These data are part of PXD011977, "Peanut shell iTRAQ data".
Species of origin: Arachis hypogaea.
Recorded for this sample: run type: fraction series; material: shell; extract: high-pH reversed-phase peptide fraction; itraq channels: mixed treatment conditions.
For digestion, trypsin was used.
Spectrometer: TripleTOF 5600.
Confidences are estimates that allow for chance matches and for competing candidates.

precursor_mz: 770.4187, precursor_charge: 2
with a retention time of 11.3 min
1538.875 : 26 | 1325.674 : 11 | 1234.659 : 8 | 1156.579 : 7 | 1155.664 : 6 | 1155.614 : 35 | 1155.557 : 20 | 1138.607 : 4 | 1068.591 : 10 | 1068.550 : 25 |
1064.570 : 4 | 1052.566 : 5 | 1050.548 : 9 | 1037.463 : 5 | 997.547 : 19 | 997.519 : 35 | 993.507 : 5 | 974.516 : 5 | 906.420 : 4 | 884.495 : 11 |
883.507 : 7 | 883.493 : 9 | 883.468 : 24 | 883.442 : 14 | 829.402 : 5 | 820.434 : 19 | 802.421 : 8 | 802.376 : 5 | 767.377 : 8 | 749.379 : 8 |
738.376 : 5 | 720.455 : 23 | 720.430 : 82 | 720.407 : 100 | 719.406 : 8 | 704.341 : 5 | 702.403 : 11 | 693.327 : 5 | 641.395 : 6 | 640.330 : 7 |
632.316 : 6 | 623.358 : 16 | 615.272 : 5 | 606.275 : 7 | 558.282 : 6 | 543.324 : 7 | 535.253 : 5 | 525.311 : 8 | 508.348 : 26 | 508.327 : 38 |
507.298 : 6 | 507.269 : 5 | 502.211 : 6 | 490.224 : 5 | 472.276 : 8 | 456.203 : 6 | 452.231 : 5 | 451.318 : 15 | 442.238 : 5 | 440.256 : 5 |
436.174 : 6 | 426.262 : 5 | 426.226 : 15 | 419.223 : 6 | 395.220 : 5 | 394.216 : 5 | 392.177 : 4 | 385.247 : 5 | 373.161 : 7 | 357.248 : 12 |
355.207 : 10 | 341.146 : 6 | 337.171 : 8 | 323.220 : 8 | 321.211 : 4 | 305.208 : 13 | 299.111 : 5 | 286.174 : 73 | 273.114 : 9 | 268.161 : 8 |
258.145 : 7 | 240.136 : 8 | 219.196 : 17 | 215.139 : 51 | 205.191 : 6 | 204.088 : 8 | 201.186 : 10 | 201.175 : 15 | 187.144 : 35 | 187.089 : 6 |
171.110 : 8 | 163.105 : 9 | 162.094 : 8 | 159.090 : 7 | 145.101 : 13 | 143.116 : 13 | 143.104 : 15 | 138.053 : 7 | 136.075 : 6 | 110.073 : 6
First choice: TLAVSANYPDGK[iTRAQ8plex], probability 99%
Modified residues: an iTRAQ 8-plex tag on K12
Chemical formula: C61[13C]7H110N17[15N]O22
Theoretical neutral mass: 1538.8247 Da
Mass error: -1.2 ppm
Cleavages seen: 10 of 11
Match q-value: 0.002
Taxon: Arachis hypogaea
Fragment assignments:
y1+	451.318
y2+	508.348
y3+	623.358
y4+	720.430
y5+	883.493
y6+	997.519
y7+	1068.550
y8+	1155.614
b2+	215.139
b3+	286.174
b4+	385.247
b5+	472.276
b6+	543.324
b8+	820.434
y4-H2O+	702.403
y7-H2O+	1050.548
b3-H2O+	268.161
b6-H2O+	525.311
b7-NH3+	640.330
b8-H2O+	802.421
a2+	187.144
a4+	357.248
int AVS-H2O	240.136
int AVS	258.145
immonium Y	136.075